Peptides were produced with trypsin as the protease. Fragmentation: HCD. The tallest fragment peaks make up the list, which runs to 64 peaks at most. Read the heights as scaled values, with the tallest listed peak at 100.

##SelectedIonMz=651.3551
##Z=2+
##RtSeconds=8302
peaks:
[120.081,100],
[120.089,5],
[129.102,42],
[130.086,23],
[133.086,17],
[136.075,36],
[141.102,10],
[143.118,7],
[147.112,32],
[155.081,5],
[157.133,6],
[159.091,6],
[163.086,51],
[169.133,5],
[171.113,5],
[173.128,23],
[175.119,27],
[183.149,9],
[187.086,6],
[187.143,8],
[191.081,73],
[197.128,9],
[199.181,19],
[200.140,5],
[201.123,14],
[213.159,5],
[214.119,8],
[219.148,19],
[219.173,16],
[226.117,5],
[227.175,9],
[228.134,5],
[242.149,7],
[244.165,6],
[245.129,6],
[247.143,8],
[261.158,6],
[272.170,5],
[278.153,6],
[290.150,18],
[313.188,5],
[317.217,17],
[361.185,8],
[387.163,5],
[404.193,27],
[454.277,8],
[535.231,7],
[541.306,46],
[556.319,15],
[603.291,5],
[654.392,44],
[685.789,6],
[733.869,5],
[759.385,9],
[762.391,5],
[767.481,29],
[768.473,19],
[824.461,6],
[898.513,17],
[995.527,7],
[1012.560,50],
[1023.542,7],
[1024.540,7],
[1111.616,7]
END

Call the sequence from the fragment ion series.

For the precursor at m/z 651.3551 in charge state 2+, the neutral mass is 1300.696 Da.

y series read C-terminus first; origin at water plus a proton (19.018):
y1 147.112: +128.094 = K
y3 317.217: +170.105 = a gap that could be A + V, or G + L/I
y4 454.277: +137.060 = H
y5 541.306: +87.029 = S
y6 654.392: +113.086 = L/I
y7 767.481: +113.089 = L/I
y8 898.513: +131.032 = M
y9 1012.560: +114.047 = N
y10 1111.616: +99.056 = V
Difference between MH+ and the last y ion: 190.09 = F with the terminal +43.01

Reading from the N-terminal end, the b series starts at a proton (1.007):
b1 191.081: +190.074 = F with the terminal +43.01
b2 290.150: +99.069 = V
b3 404.193: +114.043 = N
b4 535.231: +131.038 = M

The steps fix [+43.0058]-FVNMLLSH(170.105 Da)K, where a mass stands for residues that they leave open. Mass does not tell L from I, so L stands for either.

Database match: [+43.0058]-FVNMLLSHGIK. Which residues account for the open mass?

GI accounts for the 170.105 gap (calc. 170.106).
Calculated mass 1300.696 Da; observed 1300.696 Da.

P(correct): 99%
Interpreted peaks:
ion	m/z
imm. F	120.081
y1-H2O	129.102
y1-NH3	130.086
int GI-CO	143.118
y1	147.112
a1	163.086
int GI	171.113
int LS-CO	173.128
b1	191.081
int LL-CO	199.181
int LS	201.123
int VN	214.119
int LL	227.175
int ML	245.129
b2	290.150
y3	317.217
b3-NH3	387.163
b3	404.193
y4	454.277
b4	535.231
y5	541.306
y10²⁺	556.319
y6	654.392
y7	767.481
y8	898.513
y9-NH3	995.527
y9	1012.560
y10	1111.616